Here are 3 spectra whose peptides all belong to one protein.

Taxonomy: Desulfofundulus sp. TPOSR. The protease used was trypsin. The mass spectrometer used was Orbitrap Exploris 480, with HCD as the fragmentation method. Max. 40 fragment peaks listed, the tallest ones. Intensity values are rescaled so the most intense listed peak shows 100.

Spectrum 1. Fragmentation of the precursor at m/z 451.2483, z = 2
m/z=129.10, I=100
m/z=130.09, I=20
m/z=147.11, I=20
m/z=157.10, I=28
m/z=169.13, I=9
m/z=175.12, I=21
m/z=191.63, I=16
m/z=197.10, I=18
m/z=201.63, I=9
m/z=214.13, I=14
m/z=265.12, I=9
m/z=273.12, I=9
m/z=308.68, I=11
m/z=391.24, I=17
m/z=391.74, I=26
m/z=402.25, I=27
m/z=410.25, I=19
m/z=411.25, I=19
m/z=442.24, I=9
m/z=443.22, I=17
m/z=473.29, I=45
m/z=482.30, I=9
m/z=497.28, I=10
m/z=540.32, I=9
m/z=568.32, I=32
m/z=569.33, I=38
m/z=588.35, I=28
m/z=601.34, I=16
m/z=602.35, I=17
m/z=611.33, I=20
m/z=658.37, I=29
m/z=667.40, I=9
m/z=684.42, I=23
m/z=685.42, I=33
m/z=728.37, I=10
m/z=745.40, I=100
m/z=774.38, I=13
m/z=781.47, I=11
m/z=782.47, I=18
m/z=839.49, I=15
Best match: GVSGQAGAVR (prob. 99%)
Explained peaks: y1 at 175.12; y4 at 402.25; y5 at 473.29; y6 at 601.34; y7 at 658.37; y8 at 745.40; b2 at 157.10; y8-NH3 at 728.37; a2 at 129.10; precursor-H2O^2 at 442.24; internal-SGQ at 273.12

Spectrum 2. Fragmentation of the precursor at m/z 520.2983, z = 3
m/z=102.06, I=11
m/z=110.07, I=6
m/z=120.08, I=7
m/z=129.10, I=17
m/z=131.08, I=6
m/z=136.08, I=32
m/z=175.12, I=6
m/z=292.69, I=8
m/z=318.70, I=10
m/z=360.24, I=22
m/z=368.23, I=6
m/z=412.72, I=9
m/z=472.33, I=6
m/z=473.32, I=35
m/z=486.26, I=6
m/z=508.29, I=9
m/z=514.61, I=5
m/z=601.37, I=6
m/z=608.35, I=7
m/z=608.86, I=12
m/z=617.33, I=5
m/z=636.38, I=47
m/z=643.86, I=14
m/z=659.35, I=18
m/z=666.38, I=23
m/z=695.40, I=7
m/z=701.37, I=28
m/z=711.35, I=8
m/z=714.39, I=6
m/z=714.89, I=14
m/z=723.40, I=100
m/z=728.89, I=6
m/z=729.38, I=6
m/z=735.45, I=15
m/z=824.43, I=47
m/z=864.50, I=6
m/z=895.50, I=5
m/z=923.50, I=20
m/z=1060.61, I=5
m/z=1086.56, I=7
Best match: INDRPVEVYLGRK (prob. 99%)
Explained peaks: y3 at 360.24; y4 at 473.32; y5 at 636.38; y5^2 at 318.70; y6 at 735.45; y6^2 at 368.23; y7 at 864.50; y9 at 1060.61; y10^2 at 608.86; y11^2 at 666.38; y12^2 at 723.40; b7 at 824.43; b7^2 at 412.72; b8 at 923.50; b9 at 1086.56; y1-H2O at 129.10; y12-NH3^2 at 714.89; a8 at 895.50; immonium E at 102.06; immonium Y at 136.08

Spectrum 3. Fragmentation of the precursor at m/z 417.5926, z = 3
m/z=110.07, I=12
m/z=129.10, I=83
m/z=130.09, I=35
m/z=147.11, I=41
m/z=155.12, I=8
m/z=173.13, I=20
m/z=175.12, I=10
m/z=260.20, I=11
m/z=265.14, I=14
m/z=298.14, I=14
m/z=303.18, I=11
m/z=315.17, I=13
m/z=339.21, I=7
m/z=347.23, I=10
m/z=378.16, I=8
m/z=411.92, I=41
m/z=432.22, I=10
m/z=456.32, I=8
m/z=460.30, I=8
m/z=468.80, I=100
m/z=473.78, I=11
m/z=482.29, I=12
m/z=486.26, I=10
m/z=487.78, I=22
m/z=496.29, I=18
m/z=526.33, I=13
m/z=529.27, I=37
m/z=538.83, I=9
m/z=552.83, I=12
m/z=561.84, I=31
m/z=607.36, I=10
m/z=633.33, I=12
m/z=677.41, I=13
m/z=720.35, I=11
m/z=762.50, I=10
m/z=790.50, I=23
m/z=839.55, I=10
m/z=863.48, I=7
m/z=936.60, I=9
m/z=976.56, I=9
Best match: KADPNLRPVLK (prob. 99%)
Explained peaks: y1 at 147.11; y2 at 260.20; y4 at 456.32; y7 at 839.55; y8 at 936.60; y8^2 at 468.80; y10^2 at 561.84; b3 at 315.17; b9^2 at 496.29; b10^2 at 552.83; y1-H2O at 129.10; y1-NH3 at 130.09; y8-NH3^2 at 460.30; b3-NH3 at 298.14; b9-NH3^2 at 487.78; precursor-NH3^3 at 411.92; internal-PNLRPV at 677.41

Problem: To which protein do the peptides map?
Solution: Small ribosomal subunit protein uS9 (rpsI, A0A1M6GB14, Desulfofundulus thermosubterraneus).

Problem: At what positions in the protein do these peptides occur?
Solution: INDRPVEVYLGRK (30-42), GVSGQAGAVR (71-80), KADPNLRPVLK (89-99).

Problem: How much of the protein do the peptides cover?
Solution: 34 of 130 residues (26%).